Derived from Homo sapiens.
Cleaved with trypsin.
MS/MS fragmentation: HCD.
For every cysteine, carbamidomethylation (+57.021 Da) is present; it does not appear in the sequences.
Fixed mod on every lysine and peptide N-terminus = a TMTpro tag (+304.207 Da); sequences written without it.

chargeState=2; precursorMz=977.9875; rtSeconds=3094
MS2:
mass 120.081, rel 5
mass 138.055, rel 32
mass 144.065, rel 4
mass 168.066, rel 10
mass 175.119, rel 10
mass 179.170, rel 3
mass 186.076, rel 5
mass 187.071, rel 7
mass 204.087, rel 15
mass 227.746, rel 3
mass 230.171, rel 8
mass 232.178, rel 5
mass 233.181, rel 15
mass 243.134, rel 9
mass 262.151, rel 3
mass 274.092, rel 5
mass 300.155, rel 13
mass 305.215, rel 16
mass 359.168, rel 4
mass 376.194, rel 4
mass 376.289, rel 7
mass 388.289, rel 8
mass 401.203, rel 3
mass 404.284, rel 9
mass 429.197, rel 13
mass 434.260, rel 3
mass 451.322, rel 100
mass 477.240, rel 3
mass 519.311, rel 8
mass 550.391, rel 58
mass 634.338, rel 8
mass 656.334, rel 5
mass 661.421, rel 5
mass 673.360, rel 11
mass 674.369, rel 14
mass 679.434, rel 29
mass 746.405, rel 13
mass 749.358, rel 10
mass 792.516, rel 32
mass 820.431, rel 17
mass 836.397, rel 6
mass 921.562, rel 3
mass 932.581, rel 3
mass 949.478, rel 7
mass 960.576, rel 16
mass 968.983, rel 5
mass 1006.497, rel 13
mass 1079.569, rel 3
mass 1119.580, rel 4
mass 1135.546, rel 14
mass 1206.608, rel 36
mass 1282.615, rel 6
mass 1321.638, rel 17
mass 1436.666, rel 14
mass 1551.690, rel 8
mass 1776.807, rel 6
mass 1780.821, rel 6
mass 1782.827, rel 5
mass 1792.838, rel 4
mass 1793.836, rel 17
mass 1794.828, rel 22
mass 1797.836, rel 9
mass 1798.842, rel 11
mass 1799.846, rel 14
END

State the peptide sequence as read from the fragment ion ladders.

The precursor m/z of 977.9875 at charge 2+ translates to a neutral mass of 1953.960 Da.

For the y series, read from the C-terminus and start from water plus a proton (19.018):
y1 175.119: +156.101 = R
y2 262.151: +87.032 = S
y3 376.194: +114.043 = N
y4 477.240: +101.046 = T
y6 673.360: +196.120 = a gap (could be P + V, in either order)
y7 820.431: +147.071 = F
y? 1119.580: +299.149 = a gap (could be L/I + W, in either order)
y? 1206.608: +87.028 = S
y? 1321.638: +115.030 = D
y? 1436.666: +115.028 = D
y? 1551.690: +115.024 = D
Mass difference, last y ion to MH+: 403.28 = V with the terminal +304.21

b series read N-terminus first; origin at a proton (1.007):
b1 404.284: +403.277 = V with the terminal +304.21
b2 519.311: +115.027 = D
b3 634.338: +115.027 = D
b4 749.358: +115.020 = D
b5 836.397: +87.039 = S
b6 949.478: +113.081 = L/I
b7 1006.497: +57.019 = G
b8 1135.546: +129.049 = E
b9 1282.615: +147.069 = F

These singly charged ions give only part of the sequence: VDDDSLGEF<gap 196.120>TNSR. I and L are not distinguished.

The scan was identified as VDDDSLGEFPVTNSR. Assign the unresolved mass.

PV weighs 196.121, for the gap of 196.120.
Calculated mass 1953.960 Da; observed 1953.960 Da.

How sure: 0.99
Assignments: y11 at 1206.608, y12 at 1321.638, y7 at 820.431, tag ion at 305.215, y13 at 1436.666, b8 at 1135.546, b7 at 1006.497, int(LGE) at 300.155, y6 at 673.360, y1 at 175.119, b4 at 749.358, b1 at 404.284, b2 at 519.311, b3 at 634.338, y14 at 1551.690, a1 at 376.289, b6 at 949.478, b9 at 1282.615, b5 at 836.397, Imm-F at 120.081, y6-NH3 at 656.334, prec-H2O²⁺ at 968.983, y10 at 1119.580, y3-NH3 at 359.168, y3 at 376.194, y4 at 477.240, y2 at 262.151